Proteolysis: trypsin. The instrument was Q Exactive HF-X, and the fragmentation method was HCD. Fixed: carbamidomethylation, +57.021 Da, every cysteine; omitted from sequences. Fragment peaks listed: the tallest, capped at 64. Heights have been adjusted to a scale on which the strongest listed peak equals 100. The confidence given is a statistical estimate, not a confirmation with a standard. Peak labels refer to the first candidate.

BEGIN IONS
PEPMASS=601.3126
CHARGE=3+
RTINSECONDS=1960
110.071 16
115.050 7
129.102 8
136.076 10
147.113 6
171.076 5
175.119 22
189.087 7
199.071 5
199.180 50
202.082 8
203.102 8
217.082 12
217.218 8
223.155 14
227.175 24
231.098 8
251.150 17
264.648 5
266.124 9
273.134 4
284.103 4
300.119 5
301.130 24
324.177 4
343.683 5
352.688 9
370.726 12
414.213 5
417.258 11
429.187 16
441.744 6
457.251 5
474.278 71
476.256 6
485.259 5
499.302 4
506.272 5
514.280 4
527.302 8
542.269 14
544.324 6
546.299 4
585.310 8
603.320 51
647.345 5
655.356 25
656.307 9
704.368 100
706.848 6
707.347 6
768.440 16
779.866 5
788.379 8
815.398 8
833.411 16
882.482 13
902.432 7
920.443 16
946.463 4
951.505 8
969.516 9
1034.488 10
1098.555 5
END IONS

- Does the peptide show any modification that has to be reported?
  Yes - a diglycine remnant of ubiquitin on K13.

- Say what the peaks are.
  y5 704.368, y3 474.278, y4 603.320, a2 199.180, b5 655.356, b2 227.175, int(YH) 301.130, y1 175.119, y6 833.411, y7 920.443, b6 768.440, imm. H 110.071, int(YHQ) 429.187, int(LYHQ) 542.269, b7 882.482, int(SE) 217.082, y2 417.258, y8 1034.488, imm. Y 136.076, b8 969.516, y5++ 352.688, int(HQ) 266.124, int(ET) 231.098, int(ET-CO) 203.102, b4 527.302, y4-H2O 585.310, y6-H2O 815.398, b8-H2O 951.505, y12++ 788.379, int(NS) 202.082, int(SE-CO) 189.087, y7-H2O 902.432, y11++ iso1 707.347, b8-H2O++ 476.256, y11++ 706.848, b7++ 441.744, int(SE-H2O) 199.071, int(LYH) 414.213, b9 1098.555, b8++ 485.259, y5-H2O++ 343.683, y3-NH3 457.251, y12-NH3++ 779.866, int(YH-CO) 273.134, a4 499.302

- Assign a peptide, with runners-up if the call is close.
  LLYHQINSETEGK[+114.0429]R
Certainty: secure, 99%
Lower-ranked matches: nothing close

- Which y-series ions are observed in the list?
  y1, y2, y3, y4, y5, y6, y7, y8, y11 and y12.

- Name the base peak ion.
  The peak at m/z 704.368 is y5: the last 5 residues (TEGKR), charge 1+.

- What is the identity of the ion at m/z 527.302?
  Ion: b4. m/z: 527.302. Corresponds to the first 4 residues (LLYH), charge 1+.

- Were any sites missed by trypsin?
  No, none.